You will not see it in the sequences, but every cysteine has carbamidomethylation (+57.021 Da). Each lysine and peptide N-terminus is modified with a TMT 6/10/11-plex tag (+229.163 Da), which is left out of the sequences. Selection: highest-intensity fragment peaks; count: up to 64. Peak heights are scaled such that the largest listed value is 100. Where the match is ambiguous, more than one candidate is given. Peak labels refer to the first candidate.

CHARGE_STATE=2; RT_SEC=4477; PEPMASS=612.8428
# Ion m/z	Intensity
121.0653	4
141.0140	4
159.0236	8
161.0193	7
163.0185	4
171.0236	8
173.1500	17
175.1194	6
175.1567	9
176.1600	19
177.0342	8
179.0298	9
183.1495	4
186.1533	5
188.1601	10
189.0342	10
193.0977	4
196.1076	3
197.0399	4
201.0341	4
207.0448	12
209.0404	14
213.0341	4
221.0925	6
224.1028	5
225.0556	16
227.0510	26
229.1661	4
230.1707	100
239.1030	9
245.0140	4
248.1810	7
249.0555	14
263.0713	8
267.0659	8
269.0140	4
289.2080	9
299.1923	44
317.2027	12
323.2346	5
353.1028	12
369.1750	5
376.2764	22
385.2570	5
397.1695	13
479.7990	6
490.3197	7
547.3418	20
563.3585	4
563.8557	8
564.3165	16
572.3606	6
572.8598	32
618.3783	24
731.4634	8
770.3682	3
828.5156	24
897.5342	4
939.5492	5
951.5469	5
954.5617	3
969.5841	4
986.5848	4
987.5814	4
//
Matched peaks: tag ion (230.1707) | a1 (369.1750) | y1 (376.2764) | b1 (397.1695) | y2 (490.3197) | y3 (547.3418) | p-H3PO4 2+ (563.8557) | y4 (618.3783) | y5 (731.4634) | y6 (828.5156)
What it could be: {"S(ph)PLAGNK": "99%"}
Formula: C45[13C]8H92N11[15N]2O17P | Theoretical neutral mass: 1223.6681 Da | Precursor error: +2.4 ppm | Bonds covered: 6 of 6 | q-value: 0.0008 | Species: Mus musculus | Precursor neutral mass: 1223.671 Da

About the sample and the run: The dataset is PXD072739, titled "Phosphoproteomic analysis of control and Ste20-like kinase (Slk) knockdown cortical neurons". organism=Mus musculus. Neurons lysed in SDS buffer with phosphatase inhibitors, lyophilized, trypsin digested, TMT10plex labelled, pooled, phosphopeptide enriched, fractionated by hydrophilic ion chromatography, analysed by nano LC-MS/MS on a Q Exactive. Sample details: material: cultured cortical neurons; time: 14-15 days in vitro; medium: Basal Medium Eagle with B-27, FBS, glucose, L-glutamine; extract: phosphopeptide enrichment; mixed conditions: control vector (channels 126-128C) and Slk knockdown shRNA (channels 129N-131). The digesting enzyme was trypsin. Instrument: Q Exactive, HCD.